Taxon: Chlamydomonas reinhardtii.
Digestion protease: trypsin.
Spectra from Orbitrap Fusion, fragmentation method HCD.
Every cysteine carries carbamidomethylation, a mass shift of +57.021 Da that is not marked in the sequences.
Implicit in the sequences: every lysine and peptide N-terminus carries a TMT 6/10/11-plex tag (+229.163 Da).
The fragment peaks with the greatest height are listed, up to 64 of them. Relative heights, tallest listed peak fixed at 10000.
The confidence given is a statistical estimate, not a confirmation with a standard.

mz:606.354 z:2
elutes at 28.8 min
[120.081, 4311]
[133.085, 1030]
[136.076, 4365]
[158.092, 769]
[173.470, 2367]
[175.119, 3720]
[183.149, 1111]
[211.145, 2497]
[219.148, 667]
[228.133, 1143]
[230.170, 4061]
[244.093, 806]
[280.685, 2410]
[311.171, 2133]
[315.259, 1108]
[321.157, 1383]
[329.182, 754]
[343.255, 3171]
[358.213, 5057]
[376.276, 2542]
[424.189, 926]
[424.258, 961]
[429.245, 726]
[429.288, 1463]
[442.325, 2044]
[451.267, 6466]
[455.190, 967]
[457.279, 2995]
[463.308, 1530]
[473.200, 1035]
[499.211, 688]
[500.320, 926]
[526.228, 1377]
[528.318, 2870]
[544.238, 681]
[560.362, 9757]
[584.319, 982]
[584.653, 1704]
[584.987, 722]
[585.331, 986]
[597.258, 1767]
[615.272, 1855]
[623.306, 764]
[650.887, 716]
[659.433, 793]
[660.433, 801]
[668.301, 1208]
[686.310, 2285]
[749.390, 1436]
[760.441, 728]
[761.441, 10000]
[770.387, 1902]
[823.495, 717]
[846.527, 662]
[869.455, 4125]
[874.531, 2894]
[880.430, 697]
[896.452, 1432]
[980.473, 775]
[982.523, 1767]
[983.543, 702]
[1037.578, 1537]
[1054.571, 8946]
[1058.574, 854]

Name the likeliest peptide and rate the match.
LVFGDIYR, 99%

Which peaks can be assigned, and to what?
immonium F = 120.08, immonium Y = 136.08, y1-NH3 = 158.09, y1 = 175.12, whole tag = 230.17, a1 = 315.26, y2-NH3 = 321.16, b1 = 343.26, b2 = 442.33, y3 = 451.27, y5 = 623.31, b5 = 761.44, y6 = 770.39, a6 = 846.53, y7 = 869.46, b6 = 874.53, b7 = 1037.58

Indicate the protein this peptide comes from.
Histone deacetylase interacting domain-containing protein (CHLRE_03g180800v5, A0A2K3DXQ9), residues 627 to 634.

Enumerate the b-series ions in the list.
b1, b2, b5, b6 and b7.